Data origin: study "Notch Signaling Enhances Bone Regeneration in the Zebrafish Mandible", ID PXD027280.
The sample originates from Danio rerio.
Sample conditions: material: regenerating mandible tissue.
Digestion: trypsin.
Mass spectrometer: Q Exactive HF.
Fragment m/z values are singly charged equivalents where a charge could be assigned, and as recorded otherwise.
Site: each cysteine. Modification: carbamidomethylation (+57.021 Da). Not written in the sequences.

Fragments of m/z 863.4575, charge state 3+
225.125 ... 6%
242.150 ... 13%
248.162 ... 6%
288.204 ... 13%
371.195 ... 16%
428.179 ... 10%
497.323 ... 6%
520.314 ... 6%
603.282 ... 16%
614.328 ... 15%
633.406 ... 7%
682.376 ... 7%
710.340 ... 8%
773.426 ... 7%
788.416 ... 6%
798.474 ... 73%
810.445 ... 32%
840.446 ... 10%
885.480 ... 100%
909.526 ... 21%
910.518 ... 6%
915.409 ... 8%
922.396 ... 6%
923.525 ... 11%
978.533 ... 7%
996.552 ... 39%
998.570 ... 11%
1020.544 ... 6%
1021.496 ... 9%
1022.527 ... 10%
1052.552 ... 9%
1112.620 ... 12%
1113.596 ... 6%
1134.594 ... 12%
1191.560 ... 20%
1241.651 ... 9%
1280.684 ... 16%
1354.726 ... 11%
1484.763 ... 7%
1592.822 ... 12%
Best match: RSQLEPVVSPGSADLELQTFSVTK
Conf.: 0.90
Alternative assignments: none
Modifications: none
Elemental formula: C113H186N30O39
Theoretical neutral mass: 2587.3493 Da
Bonds covered: 9 of 23
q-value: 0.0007
From protein: Anion exchange protein (slc4a1a, Q7ZZJ7)
Position in protein: 176-199
Organism: Danio rerio
Order not fixed by the main ion series: R1-E5, P6-V7, P10-A13, D14-L15, L17-Q18, T19-V22, T23-K24
Peak labels: y2 (248.162), internal QLE (371.195), internal PGSAD (428.179), b5 (614.328), y6 (682.376), b7 (810.445), b8 (909.526), y8 (923.525), b9-H2O (978.533), b9 (996.552), y9 (1052.552), y11 (1280.684), y15 (1592.822)